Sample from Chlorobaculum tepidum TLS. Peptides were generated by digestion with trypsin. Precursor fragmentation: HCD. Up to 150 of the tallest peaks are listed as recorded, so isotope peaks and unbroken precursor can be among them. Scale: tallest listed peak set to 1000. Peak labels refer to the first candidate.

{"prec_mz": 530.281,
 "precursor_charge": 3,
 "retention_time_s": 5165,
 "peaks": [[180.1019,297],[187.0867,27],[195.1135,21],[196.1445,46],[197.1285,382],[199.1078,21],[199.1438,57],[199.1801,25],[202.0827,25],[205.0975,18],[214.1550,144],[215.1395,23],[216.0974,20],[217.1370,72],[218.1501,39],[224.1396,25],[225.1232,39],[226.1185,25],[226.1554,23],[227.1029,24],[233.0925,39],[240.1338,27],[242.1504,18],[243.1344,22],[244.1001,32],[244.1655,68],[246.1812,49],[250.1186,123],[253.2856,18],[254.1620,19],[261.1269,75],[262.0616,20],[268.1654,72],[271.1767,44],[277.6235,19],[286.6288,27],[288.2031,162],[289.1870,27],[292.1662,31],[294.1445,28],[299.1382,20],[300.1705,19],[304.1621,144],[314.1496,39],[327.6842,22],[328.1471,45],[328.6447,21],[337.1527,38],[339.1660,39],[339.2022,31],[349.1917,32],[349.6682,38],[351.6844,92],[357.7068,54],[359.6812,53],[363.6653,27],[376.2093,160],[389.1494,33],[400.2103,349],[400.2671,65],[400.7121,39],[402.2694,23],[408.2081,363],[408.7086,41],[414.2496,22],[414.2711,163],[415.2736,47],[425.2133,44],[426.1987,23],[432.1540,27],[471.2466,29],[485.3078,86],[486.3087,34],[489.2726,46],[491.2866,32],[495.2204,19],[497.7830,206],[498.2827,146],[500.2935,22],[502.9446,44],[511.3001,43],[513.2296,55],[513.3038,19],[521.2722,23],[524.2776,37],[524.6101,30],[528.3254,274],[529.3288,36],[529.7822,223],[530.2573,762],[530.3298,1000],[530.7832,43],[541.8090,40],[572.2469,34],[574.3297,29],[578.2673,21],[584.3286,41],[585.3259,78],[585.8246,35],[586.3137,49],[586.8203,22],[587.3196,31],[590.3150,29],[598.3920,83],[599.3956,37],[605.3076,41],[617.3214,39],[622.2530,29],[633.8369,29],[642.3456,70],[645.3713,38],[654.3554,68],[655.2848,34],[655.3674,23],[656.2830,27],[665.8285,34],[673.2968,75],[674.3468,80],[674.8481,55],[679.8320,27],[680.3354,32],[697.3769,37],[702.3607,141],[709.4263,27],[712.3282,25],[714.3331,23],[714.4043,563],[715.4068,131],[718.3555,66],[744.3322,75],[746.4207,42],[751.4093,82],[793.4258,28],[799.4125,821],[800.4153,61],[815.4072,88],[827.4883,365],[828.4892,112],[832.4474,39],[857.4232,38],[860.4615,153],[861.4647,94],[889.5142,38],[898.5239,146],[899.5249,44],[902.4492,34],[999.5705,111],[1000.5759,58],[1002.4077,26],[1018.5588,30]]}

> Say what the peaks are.
ion	m/z
y_2 +PK	244.1655
y_3 +R	400.2671
y_4 +Q	528.3254
y_5 +W	714.4043
y_5^2	357.7068
y_6 +L	827.4883
y_6^2	414.2496
y_7 +A	898.5239
y_8 +T	999.5705
y_8^2	500.2935
y_10^2 +SM[+15.9949]	617.3214
y_11^2 +N	674.3468
b_2 +QI	242.1504
y_2-H2O	226.1554
y_4-NH3	511.3001
y_5-NH3	697.3769
y_5-NH3^2	349.1917
y_8-H2O^2	491.2866
y_10-CH4SO^2	585.3259
y_11-CH4SO^2	642.3456
y_11-NH3^2	665.8285
b_2-H2O	224.1396
b_2-NH3	225.1232
b_3-NH3	339.1660
b_4-H2O	425.2133
b_4-NH3	426.1987
b_5-H2O	572.2469
b_6-H2O	673.2968
b_7-H2O	744.3322
b_8-H2O	857.4232
a_2	214.1550
prec-H2O^3	524.2776
int. WQR	471.2466
int. LWQR	584.3286
prec-H2O^3 isotope	524.6101
y_4 isotope	529.3288
y_10-CH4SO^2 isotope	585.8246
y_11^2 isotope	674.8481
y_5 isotope	715.4068
y_6 isotope	828.4892
y_7 isotope	899.5249
y_8 isotope	1000.5759

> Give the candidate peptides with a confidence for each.
QINSM[+15.9949]TALWQRPK
Posterior probability: 0.99
Runners-up: none close
Probable second peptide in the scan: NYYKEYQIAPAVK, 3+, precursor 529.61. Ions: y_2 246.1812, y_4 414.2711, y_5 485.3078, y_6 598.3920, y_8 889.5142, y_9 1018.5588